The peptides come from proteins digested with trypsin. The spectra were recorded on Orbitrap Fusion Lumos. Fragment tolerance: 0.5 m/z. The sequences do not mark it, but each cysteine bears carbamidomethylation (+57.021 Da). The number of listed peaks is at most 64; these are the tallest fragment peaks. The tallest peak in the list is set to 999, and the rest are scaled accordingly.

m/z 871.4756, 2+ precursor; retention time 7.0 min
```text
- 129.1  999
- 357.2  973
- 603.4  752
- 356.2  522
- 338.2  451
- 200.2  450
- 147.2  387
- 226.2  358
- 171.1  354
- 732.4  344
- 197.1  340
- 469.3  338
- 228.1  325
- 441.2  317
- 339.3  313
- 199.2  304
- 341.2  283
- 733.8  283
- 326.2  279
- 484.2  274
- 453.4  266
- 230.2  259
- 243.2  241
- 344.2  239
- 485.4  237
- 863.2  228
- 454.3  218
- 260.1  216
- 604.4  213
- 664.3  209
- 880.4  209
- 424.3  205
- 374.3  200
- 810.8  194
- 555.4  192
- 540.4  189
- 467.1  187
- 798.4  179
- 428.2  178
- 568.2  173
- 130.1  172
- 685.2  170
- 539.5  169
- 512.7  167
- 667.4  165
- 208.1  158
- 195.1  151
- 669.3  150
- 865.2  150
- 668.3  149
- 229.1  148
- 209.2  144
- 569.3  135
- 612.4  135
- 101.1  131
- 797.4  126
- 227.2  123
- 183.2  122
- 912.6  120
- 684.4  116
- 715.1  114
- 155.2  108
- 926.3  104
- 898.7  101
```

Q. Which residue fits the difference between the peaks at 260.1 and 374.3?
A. The gap equals 114.2 and corresponds to asparagine (N), which has a residue mass of 114.0.

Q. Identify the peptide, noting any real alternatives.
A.
1) KNLLAQENVETQNLK, 99%

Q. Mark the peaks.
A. 101.1 -> a1 | 129.1 -> y1-H2O | 147.2 -> y1 | 243.2 -> b2 | 260.1 -> y2 | 338.2 -> b3-H2O | 356.2 -> b3 | 357.2 -> y3-NH3 | 374.3 -> y3 | 469.3 -> b4 | 484.2 -> y4-H2O | 540.4 -> b5 | 603.4 -> y5 | 604.4 -> y5 isotope | 732.4 -> y6 | 797.4 -> b7

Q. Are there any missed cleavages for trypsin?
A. Missed cleavages: 1; C-terminal to K1.

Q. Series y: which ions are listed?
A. y1, y2, y3, y5 and y6.

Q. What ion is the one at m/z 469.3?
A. m/z 469.3 is labelled b4, which refers to the first 4 residues (KNLL), charge 1+.